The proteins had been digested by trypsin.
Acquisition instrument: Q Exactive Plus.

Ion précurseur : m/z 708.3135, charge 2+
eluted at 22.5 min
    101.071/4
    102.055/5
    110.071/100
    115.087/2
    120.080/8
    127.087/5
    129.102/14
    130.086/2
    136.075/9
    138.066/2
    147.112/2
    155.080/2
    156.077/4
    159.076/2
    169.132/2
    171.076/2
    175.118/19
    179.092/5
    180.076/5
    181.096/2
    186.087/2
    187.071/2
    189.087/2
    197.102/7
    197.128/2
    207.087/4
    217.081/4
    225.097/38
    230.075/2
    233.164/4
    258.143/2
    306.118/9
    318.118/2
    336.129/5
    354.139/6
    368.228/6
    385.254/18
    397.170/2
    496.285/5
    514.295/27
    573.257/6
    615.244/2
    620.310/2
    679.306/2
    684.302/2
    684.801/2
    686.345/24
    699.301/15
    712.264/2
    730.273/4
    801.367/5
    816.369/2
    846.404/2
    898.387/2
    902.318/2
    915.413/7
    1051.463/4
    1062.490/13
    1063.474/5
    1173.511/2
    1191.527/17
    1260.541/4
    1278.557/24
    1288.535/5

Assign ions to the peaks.
175.118 = y(1)+ +R, 385.254 = y(3)+ +PL, 514.295 = y(4)+ +E, 686.345 = y(6)+ +GD, 801.367 = y(7)+ +D, 915.413 = y(8)+ +N, 1062.490 = y(9)+ +F, 1191.527 = y(10)+ +E, 1278.557 = y(11)+ +S, 225.097 = b(2)+ +HS, 354.139 = b(3)+ +E, 615.244 = b(5)+ +FN, 730.273 = b(6)+ +D, 902.318 = b(8)+ +GD, 368.228 = y(3)-NH3+, 496.285 = y(4)-H2O+, 898.387 = y(8)-NH3+, 1173.511 = y(10)-H2O+, 1260.541 = y(11)-H2O+, 207.087 = b(2)-H2O+, 336.129 = b(3)-H2O+, 712.264 = b(6)-H2O+, 197.102 = a(2)+, 699.301 = precursor-H2O++, 189.087 = internal SE-CO, 217.081 = internal SE, 230.075 = internal ND, 102.055 = imm. E, 110.071 = imm. H, 120.080 = imm. F

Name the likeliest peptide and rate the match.
HSEFNDGDEPLR
Match probability: 0.99

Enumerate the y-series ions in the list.
y1, y3, y4, y6, y7, y8, y9, y10 and y11.

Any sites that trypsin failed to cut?
No site was missed.